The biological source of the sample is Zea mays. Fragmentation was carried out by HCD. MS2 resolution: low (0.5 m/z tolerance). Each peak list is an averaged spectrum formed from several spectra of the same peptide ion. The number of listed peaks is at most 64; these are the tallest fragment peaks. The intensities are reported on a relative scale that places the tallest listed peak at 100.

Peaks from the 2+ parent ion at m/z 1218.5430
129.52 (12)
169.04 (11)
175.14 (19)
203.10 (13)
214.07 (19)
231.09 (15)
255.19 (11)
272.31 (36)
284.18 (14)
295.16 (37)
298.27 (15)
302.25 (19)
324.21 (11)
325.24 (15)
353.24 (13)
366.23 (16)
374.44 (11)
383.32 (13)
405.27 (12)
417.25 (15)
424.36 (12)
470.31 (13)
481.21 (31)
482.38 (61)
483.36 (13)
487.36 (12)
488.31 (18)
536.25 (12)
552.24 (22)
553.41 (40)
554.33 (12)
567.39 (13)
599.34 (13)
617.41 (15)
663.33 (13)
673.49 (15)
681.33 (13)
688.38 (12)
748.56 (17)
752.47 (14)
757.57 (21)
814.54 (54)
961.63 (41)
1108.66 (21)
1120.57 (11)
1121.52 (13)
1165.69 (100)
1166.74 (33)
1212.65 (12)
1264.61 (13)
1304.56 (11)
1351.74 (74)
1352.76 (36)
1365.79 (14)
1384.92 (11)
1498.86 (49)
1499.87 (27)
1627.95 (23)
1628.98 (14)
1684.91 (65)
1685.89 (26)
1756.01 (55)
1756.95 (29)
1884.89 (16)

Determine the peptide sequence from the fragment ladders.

The precursor has m/z 1218.5430 and charge 2+, which gives a neutral mass of 2435.071 Da.

The y series goes from the C-terminus, and its starting value is water plus a proton (19.018):
y1 175.14: +156.12 = R
y2 272.31: +97.17 = P
y4 482.38: +210.07 = a gap that could be L/I + P
y5 553.41: +71.03 = A
y7 757.57: +204.16 = a gap that could be C + T, or F + G, or G + M(+15.99)
y8 814.54: +56.97 = G
y9 961.63: +147.09 = F
y10 1108.66: +147.03 = F
y11 1165.69: +57.03 = G
y12 1351.74: +186.05 = W
y13 1498.86: +147.12 = F
y14 1627.95: +129.09 = E
y15 1684.91: +56.96 = G
y16 1756.01: +71.10 = A
y17 1884.89: +128.88 = E
Last y -> MH+ (whole peptide): 551.19 = residues not identified by this step

b ladder as read from the N-terminus, with a proton (1.007) as the base:
b2 295.16: +294.15 = a gap that could be F + F, or F + M(+15.99), or M + Y, or M(+15.99) + M(+15.99)
b3 366.23: +71.07 = A
b4 481.21: +114.98 = D
b5 552.24: +71.03 = A
b6 681.33: +129.09 = E
b7 752.47: +71.14 = A

These steps get as far as [294.15]ADAEAGEFWGFFG[204.16]A[210.07]PR, leaving the gaps open.

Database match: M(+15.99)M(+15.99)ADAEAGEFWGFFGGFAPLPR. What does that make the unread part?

The gap of 294.15 is M(+15.99)M(+15.99), calculated 294.071.
The gap of 204.16 is GF, calculated 204.090.
The gap of 210.07 is PL, calculated 210.137.
Its calculated mass is 2435.071 Da, and the precursor gives 2435.071.

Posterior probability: 99%
Peaks accounted for: 175.14 y1 | 255.19 y2-NH3 | 272.31 y2 | 295.16 b2 | 366.23 b3 | 481.21 b4 | 482.38 y4 | 483.36 y4 iso1 | 552.24 b5 | 553.41 y5 | 554.33 y5 iso1 | 663.33 b6-H2O | 681.33 b6 | 752.47 b7 | 757.57 y7 | 814.54 y8 | 961.63 y9 | 1108.66 y10 | 1165.69 y11 | 1166.74 y11 iso1 | 1351.74 y12 | 1352.76 y12 iso1 | 1498.86 y13 | 1499.87 y13 iso1 | 1627.95 y14 | 1628.98 y14 iso1 | 1684.91 y15 | 1685.89 y15 iso1 | 1756.01 y16 | 1756.95 y16 iso1 | 1884.89 y17